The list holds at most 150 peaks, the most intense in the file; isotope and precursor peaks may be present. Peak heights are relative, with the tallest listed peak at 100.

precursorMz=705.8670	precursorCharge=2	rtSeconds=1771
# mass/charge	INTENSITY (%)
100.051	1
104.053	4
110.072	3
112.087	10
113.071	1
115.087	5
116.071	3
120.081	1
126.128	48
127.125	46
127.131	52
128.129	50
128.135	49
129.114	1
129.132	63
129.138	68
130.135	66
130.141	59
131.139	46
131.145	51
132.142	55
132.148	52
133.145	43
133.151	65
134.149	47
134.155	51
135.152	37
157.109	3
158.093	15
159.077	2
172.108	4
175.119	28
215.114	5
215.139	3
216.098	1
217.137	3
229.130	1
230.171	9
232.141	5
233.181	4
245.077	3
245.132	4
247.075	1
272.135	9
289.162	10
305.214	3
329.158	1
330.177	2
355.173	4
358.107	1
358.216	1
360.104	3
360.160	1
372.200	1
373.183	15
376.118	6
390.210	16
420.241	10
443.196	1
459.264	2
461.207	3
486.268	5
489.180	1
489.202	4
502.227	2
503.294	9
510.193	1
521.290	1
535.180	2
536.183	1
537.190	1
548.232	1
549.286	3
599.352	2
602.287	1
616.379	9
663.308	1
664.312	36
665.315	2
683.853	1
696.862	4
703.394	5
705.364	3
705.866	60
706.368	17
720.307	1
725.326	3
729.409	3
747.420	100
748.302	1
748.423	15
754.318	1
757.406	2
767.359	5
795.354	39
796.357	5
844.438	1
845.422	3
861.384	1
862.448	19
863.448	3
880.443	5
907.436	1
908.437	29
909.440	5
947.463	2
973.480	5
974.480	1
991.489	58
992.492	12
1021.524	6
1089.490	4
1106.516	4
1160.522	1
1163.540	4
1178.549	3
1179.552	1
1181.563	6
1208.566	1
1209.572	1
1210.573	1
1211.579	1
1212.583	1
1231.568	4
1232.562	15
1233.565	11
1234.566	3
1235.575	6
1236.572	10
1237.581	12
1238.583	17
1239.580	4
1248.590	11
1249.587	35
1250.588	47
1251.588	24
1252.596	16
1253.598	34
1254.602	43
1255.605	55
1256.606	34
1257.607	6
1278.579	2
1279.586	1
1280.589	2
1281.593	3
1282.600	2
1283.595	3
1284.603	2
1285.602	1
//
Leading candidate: (tmtpro)-DEDMLITGGR
Probability: 99%
Molecular formula: C52[13C]7H100N14[15N]2O21S | Error: +3.5 ppm | Bonds covered: 9 of 9 | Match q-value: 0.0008 | Source protein: Xanthine dehydrogenase/oxidase (Xdh, Q00519) | Protein positions: 833-842 | Order not fixed by the main ion series: none
What each peak is: 747.420 = y7 | 129.138 = reporter ion | 130.135 = reporter ion | 133.151 = reporter ion | 129.132 = reporter ion | 705.866 = prec^2+ | 130.141 = reporter ion | 991.489 = y9 | 132.142 = reporter ion | 132.148 = reporter ion | 127.131 = reporter ion | 134.155 = reporter ion | 131.145 = reporter ion | 128.129 = reporter ion | 128.135 = reporter ion | 126.128 = reporter ion | 134.149 = reporter ion | 127.125 = reporter ion | 131.139 = reporter ion | 133.145 = reporter ion | 795.354 = b4 | 135.152 = reporter ion | 664.312 = b3 | 908.437 = b5 | 175.119 = y1 | 862.448 = y8 | 706.368 = prec^2+ isotope | 390.210 = y4 | 373.183 = y4-NH3 | 158.093 = y1-NH3 | 748.423 = y7 isotope | 992.492 = y9 isotope | 420.241 = b1 | 289.162 = y3 | 112.087 = imm. R-NH3 | 503.294 = y5 | 616.379 = y6 | 272.135 = y3-NH3 | 376.118 = int EDM | 1021.524 = b6 | 909.440 = b5 isotope | 880.443 = a5 | 215.114 = y2-NH3 | 232.141 = y2 | 486.268 = y5-NH3 | 796.357 = b4 isotope | 973.480 = y9-H2O | 767.359 = a4 | 696.862 = prec-H2O^2+ | 489.202 = int EDML | 104.053 = imm. M | 245.132 = int ML | 217.137 = int ML-CO | 845.422 = y8-NH3 | 305.214 = intact tag | 549.286 = b2 | 157.109 = y1-H2O | 245.077 = int ED | 215.139 = int IT | 863.448 = y8 isotope | 729.409 = y7-H2O | 665.315 = b3 isotope | 159.077 = int TG | 599.352 = y6-NH3 | 459.264 = int MLIT | 360.160 = int DML | 247.075 = int DM | 844.438 = y8-H2O | 129.114 = imm. R | 358.216 = int MLI | 521.290 = a2 | 974.480 = y9-H2O isotope | 358.107 = int EDM-H2O | 216.098 = int TGG | 372.200 = y4-H2O

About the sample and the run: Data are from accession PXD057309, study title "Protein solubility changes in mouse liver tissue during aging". The sample comes from Mus musculus. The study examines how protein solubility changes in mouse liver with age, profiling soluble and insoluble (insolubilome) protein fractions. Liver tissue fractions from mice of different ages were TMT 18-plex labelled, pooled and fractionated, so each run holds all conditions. Liver fractions run on short gels, in-gel trypsin digestion, TMT 18-plex labelling, pooled, basic pH reverse-phase offline fractionation, nano C18 acidic LC-MS/MS (90 min) in data-dependent HCD mode. Conditions of this sample: run type: fraction series; material: liver; fraction: 15. The proteins had been digested by trypsin. The spectra come from Orbitrap Exploris 480, and fragmentation was by HCD.